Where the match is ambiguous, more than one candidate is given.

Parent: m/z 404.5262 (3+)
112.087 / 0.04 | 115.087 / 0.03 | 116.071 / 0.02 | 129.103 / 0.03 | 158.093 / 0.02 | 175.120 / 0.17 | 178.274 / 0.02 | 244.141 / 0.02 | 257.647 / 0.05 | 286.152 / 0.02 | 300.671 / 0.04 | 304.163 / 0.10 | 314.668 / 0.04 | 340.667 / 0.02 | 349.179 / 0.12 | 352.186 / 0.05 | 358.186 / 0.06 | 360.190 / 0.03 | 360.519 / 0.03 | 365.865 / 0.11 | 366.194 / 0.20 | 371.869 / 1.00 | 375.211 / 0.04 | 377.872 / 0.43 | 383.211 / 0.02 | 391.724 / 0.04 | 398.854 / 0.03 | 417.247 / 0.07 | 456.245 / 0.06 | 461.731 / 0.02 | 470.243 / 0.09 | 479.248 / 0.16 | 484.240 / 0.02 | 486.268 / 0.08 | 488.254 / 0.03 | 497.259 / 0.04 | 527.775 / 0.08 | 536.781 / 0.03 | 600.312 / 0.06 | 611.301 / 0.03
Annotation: 175.12 = y1, 304.16 = y2, 417.25 = y3, 244.14 = b2, 358.19 = b3, 257.65 = b4^2, 314.67 = b5^2, 158.09 = y1-NH3, 286.15 = y2-H2O, 486.27 = y4-H3PO4, 600.31 = y5-H3PO4, 479.25 = y8-H3PO4^2, 497.26 = b4-NH3, 611.30 = b5-NH3, 349.18 = b6-H3PO4^2, 470.24 = b8-H3PO4^2, 371.87 = p-H3PO4^3, 398.85 = p-NH3^3, 112.09 = imm. R-NH3
Candidates:
1. RSNRNS(ph)IER | confident
Mods: phosphorylation on S6
Precursor neutral mass: 1210.557 Da

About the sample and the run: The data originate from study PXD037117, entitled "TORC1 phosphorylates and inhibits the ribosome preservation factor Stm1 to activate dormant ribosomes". Species listed for the study: Saccharomyces cerevisiae and Homo sapiens. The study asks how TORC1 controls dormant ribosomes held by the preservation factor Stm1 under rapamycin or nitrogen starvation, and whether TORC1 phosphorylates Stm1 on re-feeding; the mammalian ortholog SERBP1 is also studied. Sample conditions: extract: phosphopeptides (Fe(III)-IMAC enrichment). Acquisition was done on Orbitrap Fusion Lumos.